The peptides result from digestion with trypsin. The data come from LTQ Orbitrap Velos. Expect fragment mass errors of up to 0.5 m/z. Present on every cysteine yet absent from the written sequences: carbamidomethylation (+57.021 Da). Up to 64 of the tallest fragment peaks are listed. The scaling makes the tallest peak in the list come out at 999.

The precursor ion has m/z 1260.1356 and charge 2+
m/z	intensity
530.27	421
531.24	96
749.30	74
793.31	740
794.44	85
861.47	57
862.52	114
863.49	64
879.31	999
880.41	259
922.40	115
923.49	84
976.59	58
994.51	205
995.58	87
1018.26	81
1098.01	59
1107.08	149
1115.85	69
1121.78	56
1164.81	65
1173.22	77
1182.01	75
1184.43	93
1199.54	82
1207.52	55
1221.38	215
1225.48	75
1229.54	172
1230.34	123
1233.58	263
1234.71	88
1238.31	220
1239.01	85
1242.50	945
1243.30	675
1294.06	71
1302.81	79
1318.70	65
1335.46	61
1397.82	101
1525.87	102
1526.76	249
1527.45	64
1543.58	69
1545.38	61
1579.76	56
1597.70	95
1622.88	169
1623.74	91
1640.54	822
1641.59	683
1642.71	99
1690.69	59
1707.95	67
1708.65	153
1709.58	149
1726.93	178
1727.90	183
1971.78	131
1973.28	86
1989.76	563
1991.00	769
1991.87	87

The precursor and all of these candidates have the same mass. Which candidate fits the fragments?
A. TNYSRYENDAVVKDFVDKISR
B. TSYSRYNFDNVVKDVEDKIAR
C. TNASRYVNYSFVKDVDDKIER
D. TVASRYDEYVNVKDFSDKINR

Option: D; peptide: TVASRYDEYVNVKDFSDKINR.

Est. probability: 99%
Peak assignments: 530.27 y4; 531.24 y4 iso1; 793.31 b7; 794.44 b7 iso1; 861.47 y7-H2O; 862.52 y7-NH3; 863.49 y7-NH3 iso1; 879.31 y7; 880.41 y7 iso1; 922.40 b8; 923.49 b8 iso1; 976.59 y8-H2O; 994.51 y8; 995.58 y8 iso1; 1173.22 b20(2+); 1184.43 b10; 1221.38 y10; 1318.70 y11-NH3; 1335.46 y11; 1397.82 b12; 1525.87 b13; 1579.76 y13-H2O; 1597.70 y13; 1622.88 b14-H2O; 1640.54 b14; 1641.59 b14 iso1; 1726.93 y14; 1727.90 y14 iso1; 1971.78 b17-H2O; 1989.76 b17